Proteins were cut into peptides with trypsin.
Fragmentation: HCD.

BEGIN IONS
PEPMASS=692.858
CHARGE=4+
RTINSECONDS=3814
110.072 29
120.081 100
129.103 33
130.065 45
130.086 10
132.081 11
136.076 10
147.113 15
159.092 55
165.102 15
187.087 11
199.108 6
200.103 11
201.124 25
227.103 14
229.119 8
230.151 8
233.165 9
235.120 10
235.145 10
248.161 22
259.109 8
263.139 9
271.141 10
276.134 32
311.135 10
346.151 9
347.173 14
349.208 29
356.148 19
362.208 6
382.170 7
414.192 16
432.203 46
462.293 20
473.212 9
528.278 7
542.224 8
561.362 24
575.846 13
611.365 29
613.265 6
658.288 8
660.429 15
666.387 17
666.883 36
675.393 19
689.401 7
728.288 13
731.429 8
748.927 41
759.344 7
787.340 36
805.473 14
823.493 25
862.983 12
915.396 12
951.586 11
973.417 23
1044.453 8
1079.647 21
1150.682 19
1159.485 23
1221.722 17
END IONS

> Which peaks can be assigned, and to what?
y(1) +K 147.113 | y(2) +T 248.161 | y(3) +T 349.208 | y(4) +L 462.293 | y(5) +V 561.362 | y(6) +V 660.429 | y(7) +Y 823.493 | y(8) +K 951.586 | y(10) +GA 1079.647 | y(11) +A 1150.682 | y(11)++ 575.846 | y(12) +A 1221.722 | y(12)++ 611.365 | y(13)++ +Q 675.393 | y(14)++ +F 748.927 | y(15)++ +L 805.473 | y(16)++ +D 862.983 | b(3) +FFH 432.203 | b(6) +PEE 787.340 | b(7) +W 973.417 | b(8) +A 1044.453 | b(9) +D 1159.485 | y(1)-H2O 129.103 | y(1)-NH3 130.086 | y(2)-H2O 230.151 | y(13)-H2O++ 666.387 | y(13)-NH3++ 666.883 | b(3)-H2O 414.192 | a(6) 759.344 | int(PE-CO) 199.108 | int(QA) 200.103 | int(DL-CO) 201.124 | int(PE) 227.103 | int(DL) 229.119 | int(HP) 235.120 | int(YV-CO) 235.145 | int(YV) 263.139 | int(QAA) 271.141 | int(FQ) 276.134 | int(FQA) 347.173 | int(PEE) 356.148 | int(YVV) 362.208 | int(PEEW) 542.224 | int(PEEWA) 613.265 | int(PEEWAD) 728.288 | immonium H 110.072 | immonium F 120.081 | immonium Y 136.076 | immonium W 159.092

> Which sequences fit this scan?
FFHPEEWADLFQAAGAKYVVLTTK [very high]